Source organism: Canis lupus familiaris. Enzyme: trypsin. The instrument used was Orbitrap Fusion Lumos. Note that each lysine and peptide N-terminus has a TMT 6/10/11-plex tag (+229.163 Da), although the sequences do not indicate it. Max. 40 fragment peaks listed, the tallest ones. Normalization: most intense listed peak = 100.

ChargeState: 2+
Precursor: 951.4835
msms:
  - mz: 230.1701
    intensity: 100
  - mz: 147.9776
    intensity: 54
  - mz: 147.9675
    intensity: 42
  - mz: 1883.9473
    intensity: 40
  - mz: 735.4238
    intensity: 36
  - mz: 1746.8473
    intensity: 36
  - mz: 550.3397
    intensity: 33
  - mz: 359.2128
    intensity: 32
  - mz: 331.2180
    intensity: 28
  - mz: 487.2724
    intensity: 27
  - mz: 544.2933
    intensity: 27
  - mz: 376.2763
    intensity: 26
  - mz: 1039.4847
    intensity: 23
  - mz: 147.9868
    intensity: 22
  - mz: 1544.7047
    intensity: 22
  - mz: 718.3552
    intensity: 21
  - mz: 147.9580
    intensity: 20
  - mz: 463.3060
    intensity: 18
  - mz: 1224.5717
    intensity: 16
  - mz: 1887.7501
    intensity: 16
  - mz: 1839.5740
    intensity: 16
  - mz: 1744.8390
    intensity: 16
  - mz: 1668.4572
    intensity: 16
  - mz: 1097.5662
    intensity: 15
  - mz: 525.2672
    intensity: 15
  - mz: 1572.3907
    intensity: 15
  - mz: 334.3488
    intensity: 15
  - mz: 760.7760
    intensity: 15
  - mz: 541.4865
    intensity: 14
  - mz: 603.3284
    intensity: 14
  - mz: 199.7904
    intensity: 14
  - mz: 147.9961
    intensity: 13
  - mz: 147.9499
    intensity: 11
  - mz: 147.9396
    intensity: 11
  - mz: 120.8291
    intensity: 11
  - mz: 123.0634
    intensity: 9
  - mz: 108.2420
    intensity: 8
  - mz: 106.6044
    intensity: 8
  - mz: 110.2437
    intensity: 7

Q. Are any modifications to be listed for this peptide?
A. The answer is no.

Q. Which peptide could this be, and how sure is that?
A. {"EQGSSSFSQGQSSK": "secure, 99%"}

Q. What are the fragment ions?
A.
intact tag	230.17
a1	331.22
b1	359.21
y1	376.28
y2	463.31
b2	487.27
b3	544.29
y3	550.34
b5	718.36
y5	735.42
b8	1039.48
y8	1097.57
b10	1224.57

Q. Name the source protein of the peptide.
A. Keratin, type I cytoskeletal 17 (KRT17, A0A8C0YUL9), residues 429 to 442 (shared; other genes: 2).

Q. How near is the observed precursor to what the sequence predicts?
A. That is an error of -0.4 ppm, since the calculated m/z is 951.4839.

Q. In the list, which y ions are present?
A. y1, y2, y3, y5 and y8.